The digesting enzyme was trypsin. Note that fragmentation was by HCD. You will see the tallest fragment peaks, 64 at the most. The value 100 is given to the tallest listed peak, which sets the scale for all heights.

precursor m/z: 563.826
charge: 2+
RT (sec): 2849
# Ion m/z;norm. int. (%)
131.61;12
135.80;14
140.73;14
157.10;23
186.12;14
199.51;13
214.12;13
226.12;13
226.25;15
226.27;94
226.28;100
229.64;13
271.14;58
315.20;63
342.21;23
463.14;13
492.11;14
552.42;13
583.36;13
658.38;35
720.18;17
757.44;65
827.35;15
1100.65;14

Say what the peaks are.
315.20 = y(3), 658.38 = y(6), 757.44 = y(7), 157.10 = b(2), 271.14 = b(3)

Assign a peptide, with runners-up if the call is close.
VGNVVEITPAK
ID confidence: confident, 99%

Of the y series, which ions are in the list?
y3, y6 and y7.